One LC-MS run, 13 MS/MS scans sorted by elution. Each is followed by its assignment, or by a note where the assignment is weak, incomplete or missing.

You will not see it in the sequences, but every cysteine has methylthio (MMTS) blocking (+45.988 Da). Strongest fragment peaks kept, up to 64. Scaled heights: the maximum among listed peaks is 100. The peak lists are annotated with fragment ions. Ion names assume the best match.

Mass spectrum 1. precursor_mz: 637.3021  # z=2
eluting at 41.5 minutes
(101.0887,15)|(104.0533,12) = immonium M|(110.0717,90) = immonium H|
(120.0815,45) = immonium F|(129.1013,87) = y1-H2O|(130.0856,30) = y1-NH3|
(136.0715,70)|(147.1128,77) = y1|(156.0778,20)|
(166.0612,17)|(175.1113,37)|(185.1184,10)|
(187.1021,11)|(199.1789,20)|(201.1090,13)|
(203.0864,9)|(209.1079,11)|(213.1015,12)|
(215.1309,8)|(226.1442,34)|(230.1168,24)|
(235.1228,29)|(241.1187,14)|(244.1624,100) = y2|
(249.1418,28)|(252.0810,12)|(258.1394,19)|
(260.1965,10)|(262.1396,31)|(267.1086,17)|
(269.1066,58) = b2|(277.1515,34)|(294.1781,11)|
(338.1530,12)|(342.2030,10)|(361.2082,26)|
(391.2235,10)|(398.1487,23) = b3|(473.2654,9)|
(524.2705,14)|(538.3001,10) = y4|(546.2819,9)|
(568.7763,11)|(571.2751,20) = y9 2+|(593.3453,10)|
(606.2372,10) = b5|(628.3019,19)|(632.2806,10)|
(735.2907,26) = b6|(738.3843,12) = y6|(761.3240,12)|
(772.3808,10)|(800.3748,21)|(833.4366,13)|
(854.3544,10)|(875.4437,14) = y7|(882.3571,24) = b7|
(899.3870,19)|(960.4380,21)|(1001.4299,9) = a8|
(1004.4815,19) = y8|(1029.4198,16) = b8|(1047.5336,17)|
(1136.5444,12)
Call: MHEHAEFFPK selected as M+1
Confidence in the match: probable
Mods: none; Monoisotopic mass: 1271.5757 Da; Intensity explained: 46%; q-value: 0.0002

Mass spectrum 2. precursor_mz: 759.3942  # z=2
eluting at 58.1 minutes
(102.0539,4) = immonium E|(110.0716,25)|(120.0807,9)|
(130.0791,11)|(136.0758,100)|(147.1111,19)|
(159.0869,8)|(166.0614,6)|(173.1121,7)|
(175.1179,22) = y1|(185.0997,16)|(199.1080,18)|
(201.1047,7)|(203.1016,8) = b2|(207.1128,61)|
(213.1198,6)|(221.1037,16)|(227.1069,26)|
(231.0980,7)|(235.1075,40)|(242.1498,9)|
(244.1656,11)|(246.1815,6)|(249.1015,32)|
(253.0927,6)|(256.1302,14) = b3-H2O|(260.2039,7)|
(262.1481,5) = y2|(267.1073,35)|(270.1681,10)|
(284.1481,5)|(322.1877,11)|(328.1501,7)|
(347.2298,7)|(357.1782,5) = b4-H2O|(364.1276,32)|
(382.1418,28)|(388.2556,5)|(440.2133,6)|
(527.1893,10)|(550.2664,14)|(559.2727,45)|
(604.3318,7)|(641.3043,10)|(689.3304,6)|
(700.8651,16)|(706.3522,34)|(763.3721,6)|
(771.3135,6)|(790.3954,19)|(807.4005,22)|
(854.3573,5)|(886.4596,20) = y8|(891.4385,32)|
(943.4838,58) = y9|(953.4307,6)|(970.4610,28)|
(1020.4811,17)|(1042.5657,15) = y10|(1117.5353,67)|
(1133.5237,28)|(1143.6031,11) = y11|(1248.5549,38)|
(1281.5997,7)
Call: TTATTVGPEVVAESR
Confidence in the match: probable
Mods: none; Monoisotopic mass: 1516.7733 Da; Error: +0.4 ppm; Intensity explained: 14%; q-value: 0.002

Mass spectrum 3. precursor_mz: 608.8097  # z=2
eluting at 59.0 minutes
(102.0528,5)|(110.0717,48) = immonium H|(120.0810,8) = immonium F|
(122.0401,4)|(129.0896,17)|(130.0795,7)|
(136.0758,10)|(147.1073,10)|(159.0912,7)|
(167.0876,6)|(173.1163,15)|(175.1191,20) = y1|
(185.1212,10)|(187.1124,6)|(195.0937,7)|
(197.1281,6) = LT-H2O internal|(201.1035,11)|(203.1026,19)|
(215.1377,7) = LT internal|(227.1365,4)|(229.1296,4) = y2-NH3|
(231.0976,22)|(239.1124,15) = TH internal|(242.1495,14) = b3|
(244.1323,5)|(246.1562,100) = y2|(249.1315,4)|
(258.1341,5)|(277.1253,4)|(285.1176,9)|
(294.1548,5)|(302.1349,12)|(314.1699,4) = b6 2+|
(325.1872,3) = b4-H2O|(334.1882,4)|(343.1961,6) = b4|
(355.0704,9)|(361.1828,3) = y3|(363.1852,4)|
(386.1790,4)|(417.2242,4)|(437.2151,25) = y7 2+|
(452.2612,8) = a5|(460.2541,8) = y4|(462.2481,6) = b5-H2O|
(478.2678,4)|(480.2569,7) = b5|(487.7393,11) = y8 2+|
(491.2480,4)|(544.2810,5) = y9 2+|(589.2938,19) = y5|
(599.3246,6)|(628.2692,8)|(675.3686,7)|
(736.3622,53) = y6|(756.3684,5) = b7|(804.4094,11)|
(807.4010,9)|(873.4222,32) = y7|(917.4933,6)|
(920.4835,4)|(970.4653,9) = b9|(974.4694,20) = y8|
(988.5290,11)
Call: GALTHFEVDAR selected as M+1
Confidence in the match: secure
Mods: none; Monoisotopic mass: 1214.6044 Da; Intensity explained: 60%; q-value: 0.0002

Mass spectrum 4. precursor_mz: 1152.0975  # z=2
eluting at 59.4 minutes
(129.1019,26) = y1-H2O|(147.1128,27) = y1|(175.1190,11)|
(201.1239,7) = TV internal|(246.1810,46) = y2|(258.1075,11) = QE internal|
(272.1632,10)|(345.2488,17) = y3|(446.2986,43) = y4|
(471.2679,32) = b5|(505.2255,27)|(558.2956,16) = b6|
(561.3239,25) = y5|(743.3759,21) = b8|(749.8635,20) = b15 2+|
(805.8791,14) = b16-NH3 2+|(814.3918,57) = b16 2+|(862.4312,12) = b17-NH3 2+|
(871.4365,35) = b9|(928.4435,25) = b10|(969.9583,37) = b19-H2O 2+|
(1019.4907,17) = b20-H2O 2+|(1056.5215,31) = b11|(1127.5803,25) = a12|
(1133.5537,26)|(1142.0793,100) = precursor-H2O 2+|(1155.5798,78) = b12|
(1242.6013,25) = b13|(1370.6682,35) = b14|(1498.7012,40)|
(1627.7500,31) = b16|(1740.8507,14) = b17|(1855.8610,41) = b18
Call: RGSAVSGQQGQVSQQEIDTVVK selected as M+2
Confidence in the match: secure
Mods: none; Monoisotopic mass: 2300.1721 Da; Intensity explained: 88%; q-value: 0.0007

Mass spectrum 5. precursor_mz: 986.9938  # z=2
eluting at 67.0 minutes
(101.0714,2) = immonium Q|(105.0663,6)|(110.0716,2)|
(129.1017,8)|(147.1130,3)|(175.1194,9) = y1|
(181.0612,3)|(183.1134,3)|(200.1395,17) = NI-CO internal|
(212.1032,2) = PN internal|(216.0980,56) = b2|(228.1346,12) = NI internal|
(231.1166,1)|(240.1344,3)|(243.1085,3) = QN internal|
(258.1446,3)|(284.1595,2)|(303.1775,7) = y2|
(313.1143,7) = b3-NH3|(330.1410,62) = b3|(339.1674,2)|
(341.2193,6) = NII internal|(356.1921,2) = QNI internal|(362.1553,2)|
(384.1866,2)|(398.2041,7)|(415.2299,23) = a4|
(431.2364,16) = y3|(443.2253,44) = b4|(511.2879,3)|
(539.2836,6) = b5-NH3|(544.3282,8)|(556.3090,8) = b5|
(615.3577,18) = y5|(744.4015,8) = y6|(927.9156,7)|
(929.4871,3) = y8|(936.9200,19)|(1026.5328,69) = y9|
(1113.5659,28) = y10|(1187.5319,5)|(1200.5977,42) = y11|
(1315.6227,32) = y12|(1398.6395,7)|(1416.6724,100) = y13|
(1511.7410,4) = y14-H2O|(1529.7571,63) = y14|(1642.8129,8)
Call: SQNIITDSSPNAEAIQQR selected as M+1
Confidence in the match: secure
Mods: none; Monoisotopic mass: 1970.9657 Da; Intensity explained: 86%; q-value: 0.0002

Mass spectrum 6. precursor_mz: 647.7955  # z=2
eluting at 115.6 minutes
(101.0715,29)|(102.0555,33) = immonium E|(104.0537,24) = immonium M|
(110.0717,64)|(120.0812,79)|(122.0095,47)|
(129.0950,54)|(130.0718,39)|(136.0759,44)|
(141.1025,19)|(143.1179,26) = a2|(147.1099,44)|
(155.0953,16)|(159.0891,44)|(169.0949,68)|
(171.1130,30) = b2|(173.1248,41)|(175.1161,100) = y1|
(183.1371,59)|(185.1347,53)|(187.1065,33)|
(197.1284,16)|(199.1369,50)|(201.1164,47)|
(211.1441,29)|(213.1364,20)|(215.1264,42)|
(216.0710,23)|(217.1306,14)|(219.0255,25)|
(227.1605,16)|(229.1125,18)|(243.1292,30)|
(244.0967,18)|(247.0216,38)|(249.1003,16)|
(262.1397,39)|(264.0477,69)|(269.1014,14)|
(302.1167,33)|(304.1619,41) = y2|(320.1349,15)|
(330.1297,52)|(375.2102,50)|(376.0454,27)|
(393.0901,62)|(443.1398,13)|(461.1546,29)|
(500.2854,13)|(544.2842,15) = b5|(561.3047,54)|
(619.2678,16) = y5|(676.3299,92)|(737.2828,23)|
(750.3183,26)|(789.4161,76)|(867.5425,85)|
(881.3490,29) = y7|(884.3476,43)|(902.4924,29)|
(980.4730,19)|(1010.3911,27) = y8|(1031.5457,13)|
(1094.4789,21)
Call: GLLEMMEADER selected as M+1
Confidence in the match: probable
Mods: none; Monoisotopic mass: 1292.5741 Da; Intensity explained: 14%; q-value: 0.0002

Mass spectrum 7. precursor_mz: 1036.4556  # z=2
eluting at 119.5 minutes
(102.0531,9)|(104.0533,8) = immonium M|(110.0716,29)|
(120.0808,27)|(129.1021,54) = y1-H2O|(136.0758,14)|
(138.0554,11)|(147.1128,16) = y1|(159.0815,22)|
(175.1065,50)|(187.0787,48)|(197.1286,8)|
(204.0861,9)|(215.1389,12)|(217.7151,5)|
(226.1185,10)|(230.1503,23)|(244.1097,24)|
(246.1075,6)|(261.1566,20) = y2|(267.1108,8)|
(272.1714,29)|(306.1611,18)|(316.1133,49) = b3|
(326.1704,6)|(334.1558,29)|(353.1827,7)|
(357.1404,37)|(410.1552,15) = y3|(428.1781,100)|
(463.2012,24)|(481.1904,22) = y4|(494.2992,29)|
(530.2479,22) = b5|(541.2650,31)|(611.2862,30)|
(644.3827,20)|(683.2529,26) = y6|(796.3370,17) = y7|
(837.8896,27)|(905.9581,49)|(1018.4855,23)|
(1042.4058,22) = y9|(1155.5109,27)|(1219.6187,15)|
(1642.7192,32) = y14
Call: GEEITKEEIDMLSDACNK selected as M+1
Confidence in the match: secure
Mods: only the fixed ones; Monoisotopic mass: 2069.8955 Da; Intensity explained: 27%; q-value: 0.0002

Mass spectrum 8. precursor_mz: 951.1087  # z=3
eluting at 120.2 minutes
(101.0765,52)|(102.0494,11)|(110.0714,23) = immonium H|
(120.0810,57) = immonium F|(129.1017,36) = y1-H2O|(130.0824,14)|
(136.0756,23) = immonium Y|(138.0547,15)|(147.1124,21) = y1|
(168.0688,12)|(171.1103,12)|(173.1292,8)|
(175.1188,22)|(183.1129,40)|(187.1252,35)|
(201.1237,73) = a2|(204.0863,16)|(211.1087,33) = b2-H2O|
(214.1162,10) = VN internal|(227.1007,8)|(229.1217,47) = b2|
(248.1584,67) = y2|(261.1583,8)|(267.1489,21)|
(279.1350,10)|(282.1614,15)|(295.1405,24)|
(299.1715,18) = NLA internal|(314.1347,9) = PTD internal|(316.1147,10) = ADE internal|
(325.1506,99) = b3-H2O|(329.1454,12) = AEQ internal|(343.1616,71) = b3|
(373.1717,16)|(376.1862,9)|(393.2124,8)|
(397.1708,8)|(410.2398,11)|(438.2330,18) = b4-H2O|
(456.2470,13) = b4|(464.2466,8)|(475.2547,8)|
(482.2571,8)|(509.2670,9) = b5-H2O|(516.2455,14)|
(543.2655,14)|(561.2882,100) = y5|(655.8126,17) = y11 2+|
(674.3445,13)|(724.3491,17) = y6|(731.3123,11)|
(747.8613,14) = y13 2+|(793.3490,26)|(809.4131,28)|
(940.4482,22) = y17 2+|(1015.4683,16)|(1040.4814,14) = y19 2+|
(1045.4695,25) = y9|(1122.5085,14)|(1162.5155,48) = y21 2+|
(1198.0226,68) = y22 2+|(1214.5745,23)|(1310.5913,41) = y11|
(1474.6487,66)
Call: EVNLADEAEQDAAALHQSSFYPTDTK selected as M+1
Confidence in the match: secure
Mods: none; Monoisotopic mass: 2849.2992 Da; Intensity explained: 62%; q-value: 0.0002

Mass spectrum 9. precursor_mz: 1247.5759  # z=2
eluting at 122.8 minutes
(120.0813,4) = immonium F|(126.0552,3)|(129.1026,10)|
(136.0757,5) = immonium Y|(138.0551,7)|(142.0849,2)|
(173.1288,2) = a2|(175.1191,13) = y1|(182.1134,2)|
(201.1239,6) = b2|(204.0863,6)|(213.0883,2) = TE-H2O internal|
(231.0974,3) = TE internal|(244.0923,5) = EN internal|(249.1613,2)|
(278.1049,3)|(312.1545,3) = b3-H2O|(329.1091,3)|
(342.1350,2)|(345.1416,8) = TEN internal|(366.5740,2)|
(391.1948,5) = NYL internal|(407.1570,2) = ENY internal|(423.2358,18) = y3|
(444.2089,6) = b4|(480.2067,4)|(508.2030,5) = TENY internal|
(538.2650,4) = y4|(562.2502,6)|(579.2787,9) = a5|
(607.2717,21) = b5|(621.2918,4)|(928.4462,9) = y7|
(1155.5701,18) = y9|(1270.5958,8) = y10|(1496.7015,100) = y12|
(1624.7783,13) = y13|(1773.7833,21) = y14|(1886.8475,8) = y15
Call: VTENYLCKPEDNIYNIDFTR selected as M+1
Confidence in the match: secure
Mods: only the fixed ones; Monoisotopic mass: 2492.1352 Da; Intensity explained: 83%; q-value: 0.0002

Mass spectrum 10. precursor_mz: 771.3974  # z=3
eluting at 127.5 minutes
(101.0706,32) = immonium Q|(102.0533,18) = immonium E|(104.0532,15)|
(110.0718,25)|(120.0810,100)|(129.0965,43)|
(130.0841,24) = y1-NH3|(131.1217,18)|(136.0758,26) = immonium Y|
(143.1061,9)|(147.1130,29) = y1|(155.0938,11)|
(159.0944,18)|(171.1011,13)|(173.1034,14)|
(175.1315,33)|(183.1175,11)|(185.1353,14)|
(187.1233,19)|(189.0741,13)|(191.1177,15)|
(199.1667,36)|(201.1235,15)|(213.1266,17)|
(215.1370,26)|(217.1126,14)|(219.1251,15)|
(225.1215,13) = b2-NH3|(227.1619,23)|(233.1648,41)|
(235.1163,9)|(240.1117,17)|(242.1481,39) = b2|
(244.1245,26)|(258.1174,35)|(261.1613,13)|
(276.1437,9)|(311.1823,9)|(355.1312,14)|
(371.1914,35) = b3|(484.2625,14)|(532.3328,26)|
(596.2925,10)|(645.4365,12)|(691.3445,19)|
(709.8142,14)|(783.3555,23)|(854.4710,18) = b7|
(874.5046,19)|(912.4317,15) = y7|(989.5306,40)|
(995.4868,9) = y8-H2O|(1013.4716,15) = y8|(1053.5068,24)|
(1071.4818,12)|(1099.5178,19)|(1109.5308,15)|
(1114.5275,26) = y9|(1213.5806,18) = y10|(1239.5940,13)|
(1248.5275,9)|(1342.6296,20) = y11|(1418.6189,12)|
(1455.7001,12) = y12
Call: IQEIIEQLEVTTSEYEKEK selected as M+3
Confidence in the match: probable
Mods: none; Monoisotopic mass: 2308.1686 Da; Intensity explained: 26%; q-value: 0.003

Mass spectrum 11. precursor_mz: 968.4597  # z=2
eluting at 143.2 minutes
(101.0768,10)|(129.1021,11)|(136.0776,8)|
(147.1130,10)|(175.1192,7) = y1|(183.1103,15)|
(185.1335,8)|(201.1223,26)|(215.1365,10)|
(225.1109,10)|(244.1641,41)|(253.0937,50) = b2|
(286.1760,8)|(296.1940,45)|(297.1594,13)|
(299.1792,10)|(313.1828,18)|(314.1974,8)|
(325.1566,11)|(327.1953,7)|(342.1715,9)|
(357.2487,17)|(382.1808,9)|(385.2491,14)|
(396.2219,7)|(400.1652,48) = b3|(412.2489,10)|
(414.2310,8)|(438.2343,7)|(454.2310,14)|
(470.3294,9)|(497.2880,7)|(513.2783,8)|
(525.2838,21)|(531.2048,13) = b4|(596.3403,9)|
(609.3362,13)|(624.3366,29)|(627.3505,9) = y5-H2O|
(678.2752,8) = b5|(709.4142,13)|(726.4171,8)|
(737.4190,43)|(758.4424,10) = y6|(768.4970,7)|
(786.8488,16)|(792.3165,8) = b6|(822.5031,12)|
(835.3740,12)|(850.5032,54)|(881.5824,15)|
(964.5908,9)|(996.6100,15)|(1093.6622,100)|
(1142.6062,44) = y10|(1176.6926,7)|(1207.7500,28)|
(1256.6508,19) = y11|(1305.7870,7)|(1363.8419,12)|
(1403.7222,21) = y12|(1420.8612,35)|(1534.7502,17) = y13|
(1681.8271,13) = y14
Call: DHFMFNPATDIEEIVR selected as M+2
Confidence in the match: probable
Mods: none; Monoisotopic mass: 1932.9040 Da; Intensity explained: 24%; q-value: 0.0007

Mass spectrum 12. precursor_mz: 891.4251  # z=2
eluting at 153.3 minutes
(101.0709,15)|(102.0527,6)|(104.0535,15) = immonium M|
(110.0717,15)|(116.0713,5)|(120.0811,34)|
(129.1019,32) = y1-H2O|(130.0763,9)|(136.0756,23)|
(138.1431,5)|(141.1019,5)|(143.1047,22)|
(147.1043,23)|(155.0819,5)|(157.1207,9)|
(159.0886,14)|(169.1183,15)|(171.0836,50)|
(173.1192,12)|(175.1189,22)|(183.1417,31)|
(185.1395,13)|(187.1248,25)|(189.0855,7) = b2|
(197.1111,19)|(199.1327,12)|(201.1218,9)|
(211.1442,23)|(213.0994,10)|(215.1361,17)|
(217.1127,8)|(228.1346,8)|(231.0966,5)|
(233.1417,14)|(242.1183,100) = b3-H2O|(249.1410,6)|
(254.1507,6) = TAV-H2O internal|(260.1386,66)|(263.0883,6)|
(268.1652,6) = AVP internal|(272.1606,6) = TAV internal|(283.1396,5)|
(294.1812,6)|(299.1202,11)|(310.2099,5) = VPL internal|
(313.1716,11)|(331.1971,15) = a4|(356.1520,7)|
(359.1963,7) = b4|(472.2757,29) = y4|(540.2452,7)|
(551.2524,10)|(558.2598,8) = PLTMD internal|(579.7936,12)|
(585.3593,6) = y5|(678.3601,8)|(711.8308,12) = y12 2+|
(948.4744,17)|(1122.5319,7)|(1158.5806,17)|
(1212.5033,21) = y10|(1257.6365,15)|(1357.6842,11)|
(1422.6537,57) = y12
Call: STAVPLTMDMCLPDLK selected as M+1
Confidence in the match: favoured

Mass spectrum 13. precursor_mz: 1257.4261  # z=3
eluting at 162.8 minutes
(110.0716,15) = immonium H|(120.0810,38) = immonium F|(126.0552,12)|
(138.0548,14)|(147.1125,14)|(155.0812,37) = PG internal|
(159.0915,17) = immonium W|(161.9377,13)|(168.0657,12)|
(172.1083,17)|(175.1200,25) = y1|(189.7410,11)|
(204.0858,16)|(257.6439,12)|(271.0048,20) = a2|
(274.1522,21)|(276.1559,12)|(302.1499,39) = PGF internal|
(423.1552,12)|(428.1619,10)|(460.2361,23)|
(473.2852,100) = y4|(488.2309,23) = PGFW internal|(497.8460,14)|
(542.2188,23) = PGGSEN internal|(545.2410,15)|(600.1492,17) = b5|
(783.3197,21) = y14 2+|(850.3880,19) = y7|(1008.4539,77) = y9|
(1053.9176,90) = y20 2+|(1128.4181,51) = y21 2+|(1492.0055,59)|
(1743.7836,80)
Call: CCPGFWGTECYECPGGSENPCSSHGTCLDGIQR selected as M+1
Confidence in the match: probable
Mods: only the fixed ones; Monoisotopic mass: 3768.2659 Da; Intensity explained: 62%; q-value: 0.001

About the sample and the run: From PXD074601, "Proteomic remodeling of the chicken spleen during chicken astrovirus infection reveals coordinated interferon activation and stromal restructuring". The sample derives from Gallus gallus. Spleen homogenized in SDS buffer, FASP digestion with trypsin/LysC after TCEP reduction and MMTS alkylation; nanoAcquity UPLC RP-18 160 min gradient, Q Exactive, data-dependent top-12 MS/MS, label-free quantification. Conditions of this sample: strain: specific-pathogen-free White Leghorn; material: spleen; time: 4 days post-infection. Proteins were digested with trypsin. Instrument | Q Exactive.